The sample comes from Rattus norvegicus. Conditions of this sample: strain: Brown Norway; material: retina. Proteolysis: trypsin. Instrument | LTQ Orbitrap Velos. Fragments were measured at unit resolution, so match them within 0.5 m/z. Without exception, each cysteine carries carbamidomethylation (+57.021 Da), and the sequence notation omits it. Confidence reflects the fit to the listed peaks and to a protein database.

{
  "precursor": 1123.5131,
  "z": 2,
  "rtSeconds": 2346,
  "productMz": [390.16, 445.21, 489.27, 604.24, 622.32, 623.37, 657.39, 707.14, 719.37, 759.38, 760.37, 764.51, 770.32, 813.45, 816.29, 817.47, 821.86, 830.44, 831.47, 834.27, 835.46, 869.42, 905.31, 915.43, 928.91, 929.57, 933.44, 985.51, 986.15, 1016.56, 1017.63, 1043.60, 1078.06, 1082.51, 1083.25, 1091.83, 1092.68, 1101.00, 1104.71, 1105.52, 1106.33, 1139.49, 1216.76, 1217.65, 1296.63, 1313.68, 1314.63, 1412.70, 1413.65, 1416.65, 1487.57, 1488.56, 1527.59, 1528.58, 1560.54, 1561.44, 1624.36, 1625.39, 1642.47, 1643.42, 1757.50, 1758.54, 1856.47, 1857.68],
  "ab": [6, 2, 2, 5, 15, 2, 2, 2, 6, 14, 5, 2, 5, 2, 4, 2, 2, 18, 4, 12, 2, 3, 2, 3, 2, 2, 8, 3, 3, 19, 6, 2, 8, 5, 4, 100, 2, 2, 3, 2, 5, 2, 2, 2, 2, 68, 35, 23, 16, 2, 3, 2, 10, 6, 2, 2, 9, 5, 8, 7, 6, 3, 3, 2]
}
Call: M(+15.99)EIVDDDVPSLWAHGFQDR (very high)
Bonds covered: 11 of 18 | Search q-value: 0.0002 | Neutral mass: 2245.012 Da | Residues whose order the peaks leave open: M1-E2, P9-L11, G15-R19
Annotation:
- b_3, 390.16
- b_4, 489.27
- y_5, 622.32
- y_5 M+1, 623.37
- y_12^2, 707.14
- b_6, 719.37
- y_6, 759.38
- y_6 M+1, 760.37
- b_7-H2O, 816.29
- b_7-H2O M+1, 817.47
- y_14^2, 821.86
- y_7, 830.44
- y_7 M+1, 831.47
- b_7, 834.27
- b_7 M+1, 835.46
- a_8, 905.31
- b_8-H2O, 915.43
- b_8, 933.44
- y_17^2, 985.51
- y_8, 1016.56
- y_8 M+1, 1017.63
- y_11-NH3, 1296.63
- y_11, 1313.68
- y_11 M+1, 1314.63
- y_12, 1412.70
- y_12 M+1, 1413.65
- b_12, 1416.65
- b_13, 1487.57
- b_13 M+1, 1488.56
- y_13, 1527.59
- y_13 M+1, 1528.58